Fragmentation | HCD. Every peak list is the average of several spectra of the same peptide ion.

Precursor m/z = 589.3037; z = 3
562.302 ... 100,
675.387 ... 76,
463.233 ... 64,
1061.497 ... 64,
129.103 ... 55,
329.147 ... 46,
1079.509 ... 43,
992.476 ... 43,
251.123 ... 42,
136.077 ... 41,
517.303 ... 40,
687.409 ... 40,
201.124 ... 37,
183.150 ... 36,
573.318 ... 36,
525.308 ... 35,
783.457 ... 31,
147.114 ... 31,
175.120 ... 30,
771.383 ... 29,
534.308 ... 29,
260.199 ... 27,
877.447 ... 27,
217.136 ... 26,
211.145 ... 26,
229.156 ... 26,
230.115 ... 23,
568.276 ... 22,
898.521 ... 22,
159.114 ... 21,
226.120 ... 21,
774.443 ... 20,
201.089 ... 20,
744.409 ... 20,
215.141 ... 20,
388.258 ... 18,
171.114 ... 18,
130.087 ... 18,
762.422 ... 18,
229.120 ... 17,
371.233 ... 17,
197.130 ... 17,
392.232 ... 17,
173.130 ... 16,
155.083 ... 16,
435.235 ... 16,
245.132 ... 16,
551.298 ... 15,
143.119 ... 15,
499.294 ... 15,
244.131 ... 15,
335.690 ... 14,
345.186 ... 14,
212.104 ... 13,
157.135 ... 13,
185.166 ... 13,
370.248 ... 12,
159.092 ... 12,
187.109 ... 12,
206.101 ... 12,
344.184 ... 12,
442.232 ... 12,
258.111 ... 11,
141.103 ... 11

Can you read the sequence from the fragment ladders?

Precursor: m/z 589.3037; charge: 3+; neutral mass: 1764.889 Da.

y-ion ladder, read starting at the C-terminus, from H2O plus a proton (19.018):
y1 147.114: +128.096 = K
y2 260.199: +113.085 = L/I
y3 388.258: +128.059 = Q
y4 517.303: +129.045 = E
y6 687.409: +170.106 = a gap (could be A + V, or G + L/I, in either order)
y7 774.443: +87.034 = S
Subtract the last y ion from the whole peptide (MH+): 991.45 = an open gap

For the b series, read from the N-terminus and start from a proton (1.007):
b(n) 463.233: +462.226 = an open gap
b(n) 562.302: +99.069 = V
b(n) 675.387: +113.085 = L/I
b(n) 762.422: +87.035 = S
b(n) 877.447: +115.025 = D
b(n) 992.476: +115.029 = D
b(n) 1079.509: +87.033 = S

The steps fix [gap 462.226]VLSDDS[gap 170.106]EQLK, where a mass stands for residues that they leave open. L is written for L/I.

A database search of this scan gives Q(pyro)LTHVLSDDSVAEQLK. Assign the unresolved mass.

Q(pyro)LTH weighs 462.223, for the gap of 462.226.
VA weighs 170.106, for the gap of 170.106.
Peptide mass: 1764.889 Da (calculated).

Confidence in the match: 0.99
Annotated peaks:
* 129.10 = y1-H2O
* 130.09 = y1-NH3
* 143.12 = internal-VA-CO
* 147.11 = y1
* 159.11 = internal-SV-CO
* 171.11 = internal-VA
* 173.13 = internal-LS-CO
* 187.11 = internal-SV
* 197.13 = a2
* 201.09 = internal-AE
* 201.12 = internal-LS
* 215.14 = internal-LT
* 230.12 = internal-EQ-CO
* 258.11 = internal-EQ
* 260.20 = y2
* 329.15 = internal-AEQ
* 370.25 = y3-H2O
* 371.23 = y3-NH3
* 388.26 = y3
* 435.24 = a4
* 442.23 = internal-AEQL
* 463.23 = b4
* 499.29 = y4-H2O
* 517.30 = y4
* 534.31 = a5
* 562.30 = b5
* 675.39 = b6
* 687.41 = y6
* 744.41 = b7-H2O
* 762.42 = b7
* 774.44 = y7
* 877.45 = b8
* 992.48 = b9
* 1061.50 = b10-H2O
* 1079.51 = b10